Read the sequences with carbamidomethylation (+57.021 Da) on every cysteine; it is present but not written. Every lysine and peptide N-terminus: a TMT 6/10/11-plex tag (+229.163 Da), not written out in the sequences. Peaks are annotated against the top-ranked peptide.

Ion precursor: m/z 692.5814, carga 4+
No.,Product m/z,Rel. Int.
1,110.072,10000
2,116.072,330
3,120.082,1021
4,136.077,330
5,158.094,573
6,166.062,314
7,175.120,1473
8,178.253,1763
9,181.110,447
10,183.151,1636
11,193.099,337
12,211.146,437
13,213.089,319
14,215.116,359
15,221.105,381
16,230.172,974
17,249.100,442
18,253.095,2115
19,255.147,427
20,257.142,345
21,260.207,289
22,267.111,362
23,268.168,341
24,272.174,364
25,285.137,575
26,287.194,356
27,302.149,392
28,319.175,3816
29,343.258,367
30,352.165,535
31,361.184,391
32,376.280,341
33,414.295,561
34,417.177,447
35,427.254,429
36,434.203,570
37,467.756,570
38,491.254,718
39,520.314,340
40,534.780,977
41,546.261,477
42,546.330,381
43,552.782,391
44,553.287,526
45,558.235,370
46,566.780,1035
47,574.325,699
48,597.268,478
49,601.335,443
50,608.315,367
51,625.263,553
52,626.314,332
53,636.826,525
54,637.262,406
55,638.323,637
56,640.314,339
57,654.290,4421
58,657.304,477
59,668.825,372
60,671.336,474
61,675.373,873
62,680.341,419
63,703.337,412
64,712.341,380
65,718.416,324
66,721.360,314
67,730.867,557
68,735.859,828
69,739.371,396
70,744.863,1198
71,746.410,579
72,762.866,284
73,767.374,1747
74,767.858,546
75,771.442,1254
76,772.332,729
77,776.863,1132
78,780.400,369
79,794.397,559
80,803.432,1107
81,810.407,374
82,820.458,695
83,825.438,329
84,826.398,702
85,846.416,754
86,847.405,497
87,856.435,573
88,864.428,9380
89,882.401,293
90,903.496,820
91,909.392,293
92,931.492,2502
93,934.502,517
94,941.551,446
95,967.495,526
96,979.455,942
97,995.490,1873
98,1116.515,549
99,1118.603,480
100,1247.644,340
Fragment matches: 175.12 -> y1+ +R | 319.18 -> y3+ +SG | 434.20 -> y4+ +D | 597.27 -> y5+ +Y | 654.29 -> y6+ +G | 767.37 -> y7+ +I | 864.43 -> y8+ +P | 979.46 -> y9+ +D | 1116.52 -> y10+ +H | 287.19 -> b1+ +G | 491.25 -> b3+ +M[Oxidation]G | 638.32 -> b4+ +F | 739.37 -> b5+ +T | 810.41 -> b6+ +A | 995.49 -> b8+ +GQ | 566.78 -> b9++ +H | 640.31 -> b10++ +F | 668.83 -> b11++ +G | 712.34 -> b12++ +S | 776.86 -> b13++ +E | 826.40 -> b14++ +V | 158.09 -> y1-NH3+ | 215.12 -> y2-NH3+ | 302.15 -> y3-NH3+ | 417.18 -> y4-NH3+ | 637.26 -> y6-NH3+ | 846.42 -> y8-H2O+ | 847.41 -> y8-NH3+ | 427.25 -> b3-CH4SO+ | 574.33 -> b4-CH4SO+ | 675.37 -> b5-CH4SO+ | 721.36 -> b5-H2O+ | 746.41 -> b6-CH4SO+ | 803.43 -> b7-CH4SO+ | 931.49 -> b8-CH4SO+ | 703.34 -> b12-H2O++ | 767.86 -> b13-H2O++ | 967.50 -> a8+ | 183.15 -> int PI-CO | 211.15 -> int PI | 213.09 -> int DP | 253.10 -> int HD | 257.14 -> int HF-CO | 268.17 -> int PIG | 285.14 -> int HF | 352.17 -> int VHD | 546.26 -> int PIGYD | 110.07 -> immonium H | 120.08 -> immonium F | 136.08 -> immonium Y | 230.17 -> cleaved tag
Peptide call: GM[Oxidation]GFTAGQHFGSEVHDPIGYDSGR
Reliability: very high
Formula: C117[13C]4H176N33[15N]O39S; Calculated mass: 2766.2659 Da; Explained intensity: 71%; Bond coverage: 20 of 23; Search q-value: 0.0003; Source protein: Chorismate synthase (aroC, B8FQ92); Protein positions: 253-276; Species: Desulfitobacterium hafniense; Cleavage: one end was not made by the enzyme

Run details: Taxonomy: Desulfitobacterium hafniense DCB-2. Conditions of this sample: strain: DCB-2; material: cells; extract: OFF-Gel peptide fraction; fraction: 05. The proteins underwent trypsin digestion. Instrument: Orbitrap Fusion Lumos (fragmentation by HCD).